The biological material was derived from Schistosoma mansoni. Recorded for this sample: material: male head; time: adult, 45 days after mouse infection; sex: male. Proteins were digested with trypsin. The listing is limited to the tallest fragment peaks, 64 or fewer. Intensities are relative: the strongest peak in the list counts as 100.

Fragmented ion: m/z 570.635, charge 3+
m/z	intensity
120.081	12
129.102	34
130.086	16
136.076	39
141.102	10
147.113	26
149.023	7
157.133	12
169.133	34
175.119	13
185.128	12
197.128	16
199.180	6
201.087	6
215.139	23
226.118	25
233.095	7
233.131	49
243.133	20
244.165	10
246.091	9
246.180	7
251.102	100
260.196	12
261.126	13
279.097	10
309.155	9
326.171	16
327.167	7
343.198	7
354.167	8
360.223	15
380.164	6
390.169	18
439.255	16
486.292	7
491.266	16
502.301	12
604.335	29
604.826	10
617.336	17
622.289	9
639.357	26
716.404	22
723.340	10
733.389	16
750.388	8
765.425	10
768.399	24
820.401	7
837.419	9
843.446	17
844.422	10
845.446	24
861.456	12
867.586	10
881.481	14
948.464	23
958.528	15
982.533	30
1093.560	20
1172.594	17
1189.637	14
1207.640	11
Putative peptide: M(ox)IELPQTIEHNQLK
How sure: firm
Elemental formula: C74H124N20O24S
Share of listed intensity explained: 37%
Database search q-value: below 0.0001
Protein: Major egg antigen (A0A5K4F2D7)
Taxon: Schistosoma mansoni
Stretches of unproven order: M1-I2, P5-Q6, N11-Q12
Explained peaks: {"147.113": "y1", "260.196": "y2", "502.301": "y4", "639.357": "y5", "768.399": "y6", "881.481": "y7", "982.533": "y8", "1207.640": "y10", "261.126": "b2", "390.169": "b3", "129.102": "y1-H2O", "130.086": "y1-NH3", "750.388": "y6-H2O", "1093.560": "y9-NH3", "1189.637": "y10-H2O", "197.128": "b2-CH4SO", "326.171": "b3-CH4SO", "439.255": "b4-CH4SO", "233.131": "a2", "309.155": "PQT-H2O internal", "327.167": "PQT internal", "343.198": "QTI internal"}